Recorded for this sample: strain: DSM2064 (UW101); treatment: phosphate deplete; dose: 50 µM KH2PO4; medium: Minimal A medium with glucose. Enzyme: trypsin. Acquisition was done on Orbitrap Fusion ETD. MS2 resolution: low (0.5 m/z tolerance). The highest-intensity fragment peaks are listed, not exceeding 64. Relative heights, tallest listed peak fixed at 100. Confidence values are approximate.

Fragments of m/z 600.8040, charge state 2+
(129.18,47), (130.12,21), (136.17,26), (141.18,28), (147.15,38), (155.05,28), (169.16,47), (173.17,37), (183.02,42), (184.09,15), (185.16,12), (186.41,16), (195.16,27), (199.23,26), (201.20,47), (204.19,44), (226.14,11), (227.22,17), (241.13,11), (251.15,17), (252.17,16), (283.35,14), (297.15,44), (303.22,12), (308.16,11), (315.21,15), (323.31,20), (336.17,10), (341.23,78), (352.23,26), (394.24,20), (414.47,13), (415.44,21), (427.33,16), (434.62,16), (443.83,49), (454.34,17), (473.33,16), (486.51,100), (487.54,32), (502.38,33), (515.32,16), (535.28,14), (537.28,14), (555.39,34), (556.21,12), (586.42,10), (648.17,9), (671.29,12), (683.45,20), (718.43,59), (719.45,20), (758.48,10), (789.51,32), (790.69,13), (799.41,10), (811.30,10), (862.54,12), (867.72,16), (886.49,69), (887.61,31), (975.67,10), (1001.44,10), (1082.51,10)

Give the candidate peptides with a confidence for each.
EANPAYTLHGK
Estimated confidence: 99%

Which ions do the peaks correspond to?
129.18 (y1-H2O), 136.17 (Y immonium), 147.15 (y1), 173.17 (a2), 183.02 (b2-H2O), 201.20 (b2), 204.19 (y2), 297.15 (b3-H2O), 315.21 (b3), 323.31 (y3-H2O), 341.23 (y3), 394.24 (b4-H2O), 443.83 (y8(2+)), 454.34 (y4), 555.39 (y5), 556.21 (y5 iso1), 718.43 (y6), 719.45 (y6 iso1), 789.51 (y7), 790.69 (y7 iso1), 886.49 (y8), 887.61 (y8 iso1)

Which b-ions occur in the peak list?
b2 and b3.

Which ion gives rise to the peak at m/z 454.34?
Ion y4 is the peak at m/z 454.34: the last 4 residues (LHGK), charge 1+.

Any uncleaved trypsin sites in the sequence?
None.

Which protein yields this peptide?
Oxidoreductase YvaA (yvaA, A0AAC9CYZ2, Flavobacterium anhuiense), residues 240 to 250 (other genes whose proteins hold it: 2).